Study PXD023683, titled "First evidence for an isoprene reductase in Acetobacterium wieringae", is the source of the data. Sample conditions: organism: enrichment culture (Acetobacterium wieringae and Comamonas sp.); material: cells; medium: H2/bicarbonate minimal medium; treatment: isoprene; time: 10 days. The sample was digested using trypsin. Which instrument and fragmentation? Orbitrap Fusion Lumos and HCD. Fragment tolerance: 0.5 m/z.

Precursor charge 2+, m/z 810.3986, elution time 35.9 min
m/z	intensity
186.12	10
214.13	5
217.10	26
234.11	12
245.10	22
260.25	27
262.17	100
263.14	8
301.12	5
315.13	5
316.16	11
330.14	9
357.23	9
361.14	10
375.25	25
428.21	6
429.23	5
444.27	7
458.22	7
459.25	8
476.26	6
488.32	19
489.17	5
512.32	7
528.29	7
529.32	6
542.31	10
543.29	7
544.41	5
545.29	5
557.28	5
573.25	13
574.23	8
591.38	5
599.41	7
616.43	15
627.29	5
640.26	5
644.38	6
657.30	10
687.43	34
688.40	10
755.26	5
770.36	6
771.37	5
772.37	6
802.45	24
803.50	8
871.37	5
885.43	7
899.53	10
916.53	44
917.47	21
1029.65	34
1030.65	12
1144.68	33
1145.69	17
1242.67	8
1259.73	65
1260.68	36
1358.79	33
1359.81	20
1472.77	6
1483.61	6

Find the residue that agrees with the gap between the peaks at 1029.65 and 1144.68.
The gap comes to 115.03. The residue that fits is aspartate (D), residue mass 115.03.

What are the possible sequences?
- FNVDDLNDAQIDLK (99%)

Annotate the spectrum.
a2 234.11, b2-17 245.10, y2 260.25, b2 262.17, y3-18 357.23, b3 361.14, y3 375.25, b4-18 458.22, b4-17 459.25, b4 476.26, y4 488.32, y4 iso1 489.17, b5-18 573.25, b5 591.38, y5-17 599.41, y5 616.43, y6 687.43, y6 iso1 688.40, y7 802.45, y7 iso1 803.50, y8-17 899.53, y8 916.53, y8 iso1 917.47, y9 1029.65, y9 iso1 1030.65, y10 1144.68, y10 iso1 1145.69, y11-17 1242.67, y11 1259.73, y11 iso1 1260.68, y12 1358.79, y12 iso1 1359.81, y13 1472.77